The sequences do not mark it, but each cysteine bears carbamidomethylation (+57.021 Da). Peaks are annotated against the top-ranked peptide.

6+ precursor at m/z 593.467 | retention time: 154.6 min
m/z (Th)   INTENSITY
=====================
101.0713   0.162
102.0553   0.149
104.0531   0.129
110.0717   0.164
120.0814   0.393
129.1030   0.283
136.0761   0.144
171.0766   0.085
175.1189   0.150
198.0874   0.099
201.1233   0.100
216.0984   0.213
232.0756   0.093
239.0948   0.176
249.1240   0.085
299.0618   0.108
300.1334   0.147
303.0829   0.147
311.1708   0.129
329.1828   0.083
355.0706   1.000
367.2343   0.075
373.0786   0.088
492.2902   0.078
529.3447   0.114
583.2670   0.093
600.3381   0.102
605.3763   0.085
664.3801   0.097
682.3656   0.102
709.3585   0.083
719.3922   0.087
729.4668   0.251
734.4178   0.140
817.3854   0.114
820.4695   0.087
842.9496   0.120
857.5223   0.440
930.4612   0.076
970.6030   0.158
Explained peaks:
175.12,y1 +R
492.29,y4 +VFA
605.38,y5 +I
734.42,y6 +E
664.38,y11²⁺
842.95,y14²⁺ +DEI
232.08,b2 +AC
583.27,b11-NH3²⁺
101.07,immonium Q
102.06,immonium E
104.05,immonium M
110.07,immonium H
120.08,immonium F
Sequence: ACVVHGSDLKDMTSEQLDEILKNHTEIVFAR [0.60]; alternatively something unlisted [0.40]

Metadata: The sample was taken from Homo sapiens. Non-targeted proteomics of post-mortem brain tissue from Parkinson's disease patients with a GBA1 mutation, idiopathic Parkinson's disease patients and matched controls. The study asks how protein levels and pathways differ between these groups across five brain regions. Recorded for this sample: material: brain tissue; clinical group: idiopathic Parkinson's disease. The proteins had been digested by trypsin. Spectra were acquired by HCD fragmentation; the instrument was Q Exactive HF.